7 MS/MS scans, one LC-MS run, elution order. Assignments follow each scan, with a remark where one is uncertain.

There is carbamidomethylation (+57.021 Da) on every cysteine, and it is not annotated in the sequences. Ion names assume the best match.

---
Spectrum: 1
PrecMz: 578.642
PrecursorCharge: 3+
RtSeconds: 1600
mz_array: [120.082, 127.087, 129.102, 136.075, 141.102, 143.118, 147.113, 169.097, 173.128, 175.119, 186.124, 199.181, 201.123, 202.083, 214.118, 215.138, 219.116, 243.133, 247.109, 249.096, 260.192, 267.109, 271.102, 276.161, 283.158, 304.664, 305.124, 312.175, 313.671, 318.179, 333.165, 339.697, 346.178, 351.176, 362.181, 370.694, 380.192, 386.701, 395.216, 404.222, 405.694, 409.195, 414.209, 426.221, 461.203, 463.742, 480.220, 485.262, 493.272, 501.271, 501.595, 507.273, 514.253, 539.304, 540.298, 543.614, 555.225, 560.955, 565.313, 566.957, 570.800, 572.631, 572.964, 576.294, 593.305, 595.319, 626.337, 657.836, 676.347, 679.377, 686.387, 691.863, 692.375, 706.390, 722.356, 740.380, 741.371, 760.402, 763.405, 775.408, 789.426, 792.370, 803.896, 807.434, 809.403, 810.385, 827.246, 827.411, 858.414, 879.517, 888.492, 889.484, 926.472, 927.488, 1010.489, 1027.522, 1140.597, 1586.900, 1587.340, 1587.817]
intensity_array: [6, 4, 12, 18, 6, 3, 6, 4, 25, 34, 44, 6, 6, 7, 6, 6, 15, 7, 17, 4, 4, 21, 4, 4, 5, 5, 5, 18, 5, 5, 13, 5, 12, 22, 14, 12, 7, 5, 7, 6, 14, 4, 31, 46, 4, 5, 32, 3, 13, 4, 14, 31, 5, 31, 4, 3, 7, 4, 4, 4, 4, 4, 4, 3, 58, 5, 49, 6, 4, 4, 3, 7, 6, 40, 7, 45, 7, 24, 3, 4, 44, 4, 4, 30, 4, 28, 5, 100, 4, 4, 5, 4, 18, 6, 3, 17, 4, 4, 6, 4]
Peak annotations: 175.119 = y1 +R, 312.175 = y2 +H, 426.221 = y3 +N, 539.304 = y4 +I, 626.337 = y5 +S, 313.671 = y5²⁺, 740.380 = y6 +N, 370.694 = y6²⁺, 827.411 = y7 +S, 414.209 = y7²⁺, 926.472 = y8 +V, 463.742 = y8²⁺, 1027.522 = y9 +T, 1140.597 = y10 +I, 570.800 = y10²⁺, 691.863 = y12²⁺ +EL, 760.402 = y13²⁺ +H, 507.273 = y13³⁺, 214.118 = b2 +NV, 351.176 = b3 +H, 480.220 = b4 +E, 593.305 = b5 +L, 706.390 = b6 +I, 807.434 = b7 +T, 404.222 = b7²⁺, 409.195 = y3-NH3, 304.664 = y5-H2O²⁺, 362.181 = y6-NH3²⁺, 809.403 = y7-H2O, 810.385 = y7-NH3, 405.694 = y7-NH3²⁺, 1010.489 = y9-NH3, 333.165 = b3-H2O, 789.426 = b7-H2O, 395.216 = b7-H2O²⁺, 888.492 = b8-H2O, 889.484 = b8-NH3, 186.124 = a2, 572.631 = p-NH3³⁺, 173.128 = int TV-CO, 201.123 = int TV, 202.083 = int SN, 215.138 = int IT, 243.133 = int EL, 249.096 = int HE-H2O, 267.109 = int HE, 380.192 = int HEL, 572.964 = p-NH3³⁺ 13C
Rank 1: NVHELITVSNSINHR selected as M+1
Chance of being right: 0.99

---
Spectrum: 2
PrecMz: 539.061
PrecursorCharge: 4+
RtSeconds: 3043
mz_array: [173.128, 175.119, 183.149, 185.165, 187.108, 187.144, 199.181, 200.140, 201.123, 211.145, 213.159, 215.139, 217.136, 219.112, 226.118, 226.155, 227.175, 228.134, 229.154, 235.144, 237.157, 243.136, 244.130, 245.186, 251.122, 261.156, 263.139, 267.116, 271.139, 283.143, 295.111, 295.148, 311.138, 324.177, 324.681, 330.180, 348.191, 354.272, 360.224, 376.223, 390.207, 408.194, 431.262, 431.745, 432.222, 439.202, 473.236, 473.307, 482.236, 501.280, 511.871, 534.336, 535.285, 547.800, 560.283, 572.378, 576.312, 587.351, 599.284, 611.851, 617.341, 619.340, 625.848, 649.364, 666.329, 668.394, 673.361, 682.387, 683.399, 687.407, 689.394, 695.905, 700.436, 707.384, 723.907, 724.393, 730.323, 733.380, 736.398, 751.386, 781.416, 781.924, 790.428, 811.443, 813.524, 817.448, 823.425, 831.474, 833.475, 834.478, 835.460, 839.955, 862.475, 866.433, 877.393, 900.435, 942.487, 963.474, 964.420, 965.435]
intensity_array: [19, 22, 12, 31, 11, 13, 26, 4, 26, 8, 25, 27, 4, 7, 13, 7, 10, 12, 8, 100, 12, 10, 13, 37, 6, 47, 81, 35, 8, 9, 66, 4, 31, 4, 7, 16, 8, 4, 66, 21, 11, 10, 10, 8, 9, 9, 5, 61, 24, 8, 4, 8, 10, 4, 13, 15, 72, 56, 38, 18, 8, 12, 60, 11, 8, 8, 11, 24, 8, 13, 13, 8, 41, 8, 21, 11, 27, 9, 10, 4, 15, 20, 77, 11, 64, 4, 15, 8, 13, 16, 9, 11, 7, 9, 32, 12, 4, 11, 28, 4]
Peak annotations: 261.156 = y2 +NK, 360.224 = y3 +V, 473.307 = y4 +I, 237.157 = y4²⁺, 572.378 = y5 +V, 687.407 = y6 +D, 226.155 = b2 +KP, 501.280 = b4 +FQ, 547.800 = b9²⁺, 576.312 = b10²⁺ +G, 625.848 = b11²⁺ +V, 682.387 = b12²⁺ +I, 790.428 = b14²⁺ +TD, 839.955 = b15²⁺ +V, 244.130 = y2-NH3, 695.905 = y13-H2O²⁺, 817.448 = y15-NH3²⁺, 617.341 = b11-NH3²⁺, 723.907 = b13-H2O²⁺, 724.393 = b13-NH3²⁺, 781.416 = b14-H2O²⁺, 781.924 = b14-NH3²⁺
Rank 1: KPFQIEITHGVITDVIVNK selected as M+2
Chance of being right: 0.99

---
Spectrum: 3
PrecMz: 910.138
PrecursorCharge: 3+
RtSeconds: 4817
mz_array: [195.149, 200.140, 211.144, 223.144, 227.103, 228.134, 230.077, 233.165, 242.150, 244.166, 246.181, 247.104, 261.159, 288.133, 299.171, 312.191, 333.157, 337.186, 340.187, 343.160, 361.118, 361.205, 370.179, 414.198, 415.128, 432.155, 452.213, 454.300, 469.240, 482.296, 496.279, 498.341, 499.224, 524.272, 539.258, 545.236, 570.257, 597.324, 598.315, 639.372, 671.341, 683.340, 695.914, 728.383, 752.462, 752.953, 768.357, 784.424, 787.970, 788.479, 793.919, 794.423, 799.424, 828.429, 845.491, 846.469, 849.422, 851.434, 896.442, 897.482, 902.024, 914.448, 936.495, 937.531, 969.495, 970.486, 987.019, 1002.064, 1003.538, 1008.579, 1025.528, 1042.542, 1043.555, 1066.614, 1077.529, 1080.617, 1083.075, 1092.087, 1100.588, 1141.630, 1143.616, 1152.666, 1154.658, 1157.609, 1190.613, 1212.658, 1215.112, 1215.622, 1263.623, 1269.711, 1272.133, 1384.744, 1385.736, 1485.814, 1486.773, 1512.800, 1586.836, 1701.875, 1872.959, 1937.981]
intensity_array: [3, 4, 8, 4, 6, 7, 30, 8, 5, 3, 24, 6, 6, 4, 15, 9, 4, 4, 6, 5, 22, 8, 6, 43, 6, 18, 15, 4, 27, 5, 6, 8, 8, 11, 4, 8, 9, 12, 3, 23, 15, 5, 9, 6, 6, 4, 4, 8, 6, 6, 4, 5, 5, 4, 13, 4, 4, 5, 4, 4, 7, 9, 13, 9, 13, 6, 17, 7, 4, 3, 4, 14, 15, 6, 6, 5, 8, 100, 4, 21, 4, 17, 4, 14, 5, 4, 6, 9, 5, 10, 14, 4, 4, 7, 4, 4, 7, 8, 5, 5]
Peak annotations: 246.181 = y2 +VK, 361.205 = y3 +D, 524.272 = y4 +Y, 671.341 = y5 +F, 784.424 = y6 +L, 1141.630 = y9 +PFL, 1269.711 = y10 +K, 1384.744 = y11 +D, 1485.814 = y12 +T, 1586.836 = y13 +T, 793.919 = y13²⁺, 1701.875 = y14 +D, 851.434 = y14²⁺, 936.495 = y16²⁺ +GL, 987.019 = y17²⁺ +T, 1043.555 = y18²⁺ +L, 1092.087 = y19²⁺ +P, 1157.609 = y20²⁺ +M, 1215.112 = y21²⁺ +D, 1272.133 = y22²⁺ +N, 299.171 = b3 +AIN, 414.198 = b4 +D, 545.236 = b5 +M, 1083.075 = y19-H2O²⁺, 1263.623 = y22-NH3²⁺, 200.140 = int IN-CO, 211.144 = int PL, 228.134 = int IN, 230.077 = int ND, 233.165 = int FL-CO, 261.159 = int FL, 312.191 = int PLT, 343.160 = int IND, 361.118 = int NDM, 482.296 = int PLTGL, 597.324 = int PLTGLD, 794.423 = y13²⁺ 13C, 1215.622 = y21²⁺ 13C, 1385.736 = y11 13C
Rank 1: AINDMPLTGLDTTDKPFLLFYDVK selected as M+1
Chance of being right: 0.99

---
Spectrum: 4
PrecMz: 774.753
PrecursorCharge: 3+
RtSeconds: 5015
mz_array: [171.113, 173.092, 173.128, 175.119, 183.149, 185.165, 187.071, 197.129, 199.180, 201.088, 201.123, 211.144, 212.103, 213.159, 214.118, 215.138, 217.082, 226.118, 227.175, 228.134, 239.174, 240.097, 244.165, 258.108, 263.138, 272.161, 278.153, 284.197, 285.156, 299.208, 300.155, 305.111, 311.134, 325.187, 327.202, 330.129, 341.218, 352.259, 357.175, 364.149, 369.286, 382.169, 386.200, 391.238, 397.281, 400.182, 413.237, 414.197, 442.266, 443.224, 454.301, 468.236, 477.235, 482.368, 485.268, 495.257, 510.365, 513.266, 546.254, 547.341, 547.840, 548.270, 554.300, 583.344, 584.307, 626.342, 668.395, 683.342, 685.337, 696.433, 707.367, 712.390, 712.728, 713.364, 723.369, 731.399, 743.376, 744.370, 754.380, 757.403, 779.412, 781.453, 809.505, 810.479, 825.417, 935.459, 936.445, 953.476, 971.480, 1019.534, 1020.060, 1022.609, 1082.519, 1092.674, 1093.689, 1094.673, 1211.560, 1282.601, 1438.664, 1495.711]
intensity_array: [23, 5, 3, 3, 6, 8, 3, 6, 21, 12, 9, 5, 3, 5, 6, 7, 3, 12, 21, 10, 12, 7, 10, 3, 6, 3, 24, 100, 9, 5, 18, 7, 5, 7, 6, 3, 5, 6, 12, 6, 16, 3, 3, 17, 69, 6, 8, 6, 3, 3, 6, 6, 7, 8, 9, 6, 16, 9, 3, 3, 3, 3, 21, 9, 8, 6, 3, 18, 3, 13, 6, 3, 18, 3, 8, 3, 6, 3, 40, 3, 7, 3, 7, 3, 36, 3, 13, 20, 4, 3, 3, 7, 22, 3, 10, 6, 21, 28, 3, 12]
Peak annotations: -
Rank 1: no peptide assigned

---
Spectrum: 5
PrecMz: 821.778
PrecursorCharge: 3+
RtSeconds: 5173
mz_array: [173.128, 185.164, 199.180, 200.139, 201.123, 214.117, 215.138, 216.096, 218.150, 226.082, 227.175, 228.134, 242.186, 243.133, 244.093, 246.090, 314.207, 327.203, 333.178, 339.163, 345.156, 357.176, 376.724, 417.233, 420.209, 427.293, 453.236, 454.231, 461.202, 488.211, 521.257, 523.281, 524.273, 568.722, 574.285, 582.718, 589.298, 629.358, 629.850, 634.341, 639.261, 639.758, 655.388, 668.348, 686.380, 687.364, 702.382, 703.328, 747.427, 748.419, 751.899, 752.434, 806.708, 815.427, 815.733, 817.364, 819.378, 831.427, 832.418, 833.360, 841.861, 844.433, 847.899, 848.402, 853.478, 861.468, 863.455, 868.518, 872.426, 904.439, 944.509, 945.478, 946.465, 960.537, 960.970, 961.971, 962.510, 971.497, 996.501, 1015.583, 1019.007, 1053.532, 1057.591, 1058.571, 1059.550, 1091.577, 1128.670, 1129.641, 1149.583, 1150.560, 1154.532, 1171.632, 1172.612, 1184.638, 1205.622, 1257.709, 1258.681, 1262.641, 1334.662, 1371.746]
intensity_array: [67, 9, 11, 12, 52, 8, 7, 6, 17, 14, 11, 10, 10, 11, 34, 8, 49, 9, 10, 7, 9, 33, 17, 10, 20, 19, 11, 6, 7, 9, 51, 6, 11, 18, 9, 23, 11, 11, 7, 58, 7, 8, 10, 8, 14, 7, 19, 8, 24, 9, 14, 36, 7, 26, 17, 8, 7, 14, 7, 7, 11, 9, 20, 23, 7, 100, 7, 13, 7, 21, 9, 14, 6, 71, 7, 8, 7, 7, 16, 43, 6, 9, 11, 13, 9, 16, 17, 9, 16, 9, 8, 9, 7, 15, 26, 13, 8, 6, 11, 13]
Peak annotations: 218.150 = y2 +AK, 333.178 = y3 +D, 420.209 = y4 +S, 521.257 = y5 +T, 634.341 = y6 +I, 747.427 = y7 +I, 861.468 = y8 +N, 960.537 = y9 +V, 1091.577 = y10 +M, 1205.622 = y11 +N, 1334.662 = y12 +E, 201.123 = b2 +SI, 314.207 = b3 +I, 427.293 = b4 +I, 868.518 = b8, 1015.583 = b9 +F, 1128.670 = b10 +L, 1257.709 = b11 +E, 629.358 = b11²⁺, 1371.746 = b12 +N, 686.380 = b12²⁺, 751.899 = b13²⁺ +M, 200.139 = y2-H2O, 844.433 = y8-NH3, 945.478 = y17-H2O²⁺, 173.128 = a2, 199.180 = int II-CO, 214.117 = int VN, 215.138 = int IT, 216.096 = int EN-CO, 226.082 = int EN-H2O, 227.175 = int II, 228.134 = int NI, 242.186 = int IK, 243.133 = int LE, 244.093 = int EN, 246.090 = int NM, 327.203 = int VNI, 339.163 = int LEN-H2O, 357.176 = int LEN, 461.202 = int PDTF, 574.285 = int PDTFL, 703.328 = int PDTFLE
Rank 1: SIIIKPDTFLENMVNIITSDAK selected as M+1
Chance of being right: 0.99

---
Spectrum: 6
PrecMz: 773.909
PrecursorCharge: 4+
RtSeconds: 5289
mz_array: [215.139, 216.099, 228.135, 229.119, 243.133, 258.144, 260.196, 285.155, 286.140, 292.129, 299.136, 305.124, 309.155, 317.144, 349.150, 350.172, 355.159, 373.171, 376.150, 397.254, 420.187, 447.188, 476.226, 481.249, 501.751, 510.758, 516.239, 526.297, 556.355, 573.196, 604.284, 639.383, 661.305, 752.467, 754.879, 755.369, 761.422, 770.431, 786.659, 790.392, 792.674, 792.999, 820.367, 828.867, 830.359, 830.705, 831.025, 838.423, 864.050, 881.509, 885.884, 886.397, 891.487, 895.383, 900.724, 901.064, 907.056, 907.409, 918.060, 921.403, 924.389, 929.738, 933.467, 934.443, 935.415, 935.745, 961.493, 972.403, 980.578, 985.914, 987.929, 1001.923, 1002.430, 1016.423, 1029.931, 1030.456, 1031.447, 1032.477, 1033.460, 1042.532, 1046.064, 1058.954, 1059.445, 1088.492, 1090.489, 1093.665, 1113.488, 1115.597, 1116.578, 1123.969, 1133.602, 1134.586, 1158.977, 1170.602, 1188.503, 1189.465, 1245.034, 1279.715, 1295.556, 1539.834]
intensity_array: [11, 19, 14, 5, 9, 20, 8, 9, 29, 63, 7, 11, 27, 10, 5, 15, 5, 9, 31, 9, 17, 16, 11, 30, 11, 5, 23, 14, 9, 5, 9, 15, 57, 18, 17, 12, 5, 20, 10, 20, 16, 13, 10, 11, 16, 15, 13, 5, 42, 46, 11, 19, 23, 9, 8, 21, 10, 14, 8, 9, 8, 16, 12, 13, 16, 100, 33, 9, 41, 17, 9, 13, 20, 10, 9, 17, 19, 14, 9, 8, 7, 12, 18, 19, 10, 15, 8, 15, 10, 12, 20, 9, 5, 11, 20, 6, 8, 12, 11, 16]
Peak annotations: 260.196 = y2 +LK, 397.254 = y3 +H, 526.297 = y4 +E, 639.383 = y5 +I, 752.467 = y6 +L, 881.509 = y7 +E, 980.578 = y8 +V, 1093.665 = y9 +L, 1279.715 = y11 +DA, 1539.834 = y13 +PY, 770.431 = y13²⁺, 891.487 = y24³⁺, 292.129 = b3 +AGY, 420.187 = b4 +Q, 761.422 = y13-H2O²⁺, 886.397 = b9-NH3, 349.150 = int GYQ, 376.150 = int PYD, 447.188 = int PYDA
Rank 1: AGYQPATDVQHALSLPYDALVELIEHLK selected as M+1
Chance of being right: 0.90

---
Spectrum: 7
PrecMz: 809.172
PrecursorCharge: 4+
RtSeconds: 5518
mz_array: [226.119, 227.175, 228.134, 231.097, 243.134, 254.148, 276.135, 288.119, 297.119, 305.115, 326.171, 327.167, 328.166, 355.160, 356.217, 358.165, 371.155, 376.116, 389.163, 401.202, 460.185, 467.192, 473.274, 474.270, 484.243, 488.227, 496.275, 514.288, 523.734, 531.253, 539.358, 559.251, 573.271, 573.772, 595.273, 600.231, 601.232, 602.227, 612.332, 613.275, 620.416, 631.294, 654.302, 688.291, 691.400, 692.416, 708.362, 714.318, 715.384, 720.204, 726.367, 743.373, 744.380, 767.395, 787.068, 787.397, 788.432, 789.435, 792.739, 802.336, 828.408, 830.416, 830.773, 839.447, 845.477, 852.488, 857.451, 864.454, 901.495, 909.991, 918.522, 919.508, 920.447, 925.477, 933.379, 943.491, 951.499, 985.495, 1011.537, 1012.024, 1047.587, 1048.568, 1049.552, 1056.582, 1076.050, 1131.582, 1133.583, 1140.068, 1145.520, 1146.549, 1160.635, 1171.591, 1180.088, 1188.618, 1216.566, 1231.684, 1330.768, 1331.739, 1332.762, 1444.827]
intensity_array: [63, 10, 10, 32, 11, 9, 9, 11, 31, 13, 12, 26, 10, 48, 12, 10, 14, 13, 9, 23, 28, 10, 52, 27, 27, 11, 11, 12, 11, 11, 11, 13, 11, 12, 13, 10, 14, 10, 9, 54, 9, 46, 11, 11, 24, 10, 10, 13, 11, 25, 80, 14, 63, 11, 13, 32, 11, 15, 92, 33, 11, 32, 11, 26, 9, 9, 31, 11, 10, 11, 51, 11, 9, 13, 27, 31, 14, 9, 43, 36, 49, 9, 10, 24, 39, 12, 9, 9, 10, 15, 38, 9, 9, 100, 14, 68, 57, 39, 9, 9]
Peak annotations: 691.400 = y6, 918.522 = y8 +NI, 1047.587 = y9 +E, 1160.635 = y10 +L, 1231.684 = y11 +A, 1330.768 = y12 +V, 1011.537 = y18²⁺, 1076.050 = y19²⁺ +E, 1140.068 = y20²⁺ +Q, 1188.618 = y21²⁺ +P, 792.739 = y21³⁺, 231.097 = b2 +TE, 288.119 = b3 +G, 389.163 = b4 +T, 631.294 = b6 +IE, 744.380 = b7 +I, 857.451 = b8 +L, 901.495 = y8-NH3, 1131.582 = y20-NH3²⁺, 1180.088 = y21-NH3²⁺, 371.155 = b4-H2O, 484.243 = b5-H2O, 613.275 = b6-H2O, 726.367 = b7-H2O, 839.447 = b8-H2O, 226.119 = int PQ, 227.175 = int IL, 228.134 = int NI, 243.134 = int IE, 355.160 = int PQE, 356.217 = int IEI, 401.202 = int EGTI, 559.251 = int PQEGF, 688.291 = int PQEGFE
Rank 1: TEGTIEILPQEGFENMIVALENITSDLKK selected as M+1
Chance of being right: 0.99

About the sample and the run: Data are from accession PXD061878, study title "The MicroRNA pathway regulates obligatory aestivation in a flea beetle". Sampled organism(s): Psylliodes chrysocephalus. Cleavage enzyme: trypsin. Fragmentation was carried out by HCD, with Q Exactive as the instrument.